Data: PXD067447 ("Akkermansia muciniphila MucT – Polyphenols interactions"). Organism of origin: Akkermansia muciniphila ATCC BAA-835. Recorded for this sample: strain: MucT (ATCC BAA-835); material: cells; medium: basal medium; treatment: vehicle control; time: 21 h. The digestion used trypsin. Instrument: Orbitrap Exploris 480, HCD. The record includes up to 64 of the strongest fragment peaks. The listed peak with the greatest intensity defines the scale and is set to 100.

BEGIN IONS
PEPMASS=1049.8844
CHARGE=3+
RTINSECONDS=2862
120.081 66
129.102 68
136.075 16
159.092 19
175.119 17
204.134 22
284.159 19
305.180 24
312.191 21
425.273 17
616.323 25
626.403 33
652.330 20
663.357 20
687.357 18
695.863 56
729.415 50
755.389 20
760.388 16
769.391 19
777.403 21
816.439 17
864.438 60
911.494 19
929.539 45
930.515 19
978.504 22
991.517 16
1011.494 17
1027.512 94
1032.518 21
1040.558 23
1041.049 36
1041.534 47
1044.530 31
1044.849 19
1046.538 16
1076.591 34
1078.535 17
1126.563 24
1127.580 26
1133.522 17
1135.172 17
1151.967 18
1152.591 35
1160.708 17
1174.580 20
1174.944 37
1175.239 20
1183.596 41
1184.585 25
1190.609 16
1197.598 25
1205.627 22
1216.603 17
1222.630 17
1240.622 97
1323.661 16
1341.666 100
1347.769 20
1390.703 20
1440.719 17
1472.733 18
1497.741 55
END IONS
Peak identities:
mz,ion
204.134,y2
305.180,y3
663.357,y7
777.403,y8
864.438,y9
1027.512,y10
1126.563,y11
1183.596,y12
1240.622,y13
1341.666,y14
1440.719,y15
1497.741,y16
616.323,b6
729.415,b7
816.439,b8
929.539,b9
1076.591,b10
1205.627,b11
1390.703,b13
695.863,b13++
769.391,b14++
1472.733,b29++
129.102,y1-H2O
760.388,y8-NH3
1323.661,y14-H2O
911.494,b9-H2O
687.357,b13-NH3++
120.081,immonium F
136.075,immonium Y
Leading candidate: SASLKEISLFEQGFLGVTGGVYSNGTSLTGK
Est. probability: 99%
Mods: none; Chemical formula: C140H223N35O47; Share of listed intensity explained: 59%; Backbone bonds with an ion: 20 of 30; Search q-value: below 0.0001; Species: Akkermansia muciniphila; Residues whose order the peaks leave open: S1-E6, Q12-G13, G25-L28, G30-K31